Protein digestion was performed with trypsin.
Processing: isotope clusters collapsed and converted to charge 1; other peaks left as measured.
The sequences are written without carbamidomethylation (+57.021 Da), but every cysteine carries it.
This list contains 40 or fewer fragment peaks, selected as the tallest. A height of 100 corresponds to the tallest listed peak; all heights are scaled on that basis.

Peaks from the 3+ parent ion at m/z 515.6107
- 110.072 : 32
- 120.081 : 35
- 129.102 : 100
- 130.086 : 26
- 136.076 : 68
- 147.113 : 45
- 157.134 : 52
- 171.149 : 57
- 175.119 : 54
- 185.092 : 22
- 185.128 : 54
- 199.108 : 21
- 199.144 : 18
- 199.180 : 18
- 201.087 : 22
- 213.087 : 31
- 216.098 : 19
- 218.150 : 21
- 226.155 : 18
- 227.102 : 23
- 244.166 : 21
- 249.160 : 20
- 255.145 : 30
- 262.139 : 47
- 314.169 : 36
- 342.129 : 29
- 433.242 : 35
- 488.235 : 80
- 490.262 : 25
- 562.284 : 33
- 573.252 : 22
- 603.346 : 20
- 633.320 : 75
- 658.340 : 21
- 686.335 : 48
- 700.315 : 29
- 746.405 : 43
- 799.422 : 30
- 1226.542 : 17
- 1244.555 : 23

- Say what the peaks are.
  - 129.102: y_1-H2O
- 130.086: y_1-NH3
- 147.113: y_1
- 218.150: y_2
- 314.169: int LAE
- 433.242: y_4
- 562.284: y_5
- 573.252: b_5
- 633.320: y_6
- 658.340: a_6
- 686.335: b_6
- 746.405: y_7
- 799.422: b_7

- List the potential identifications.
  * GKEEEIILAESQAK	0.99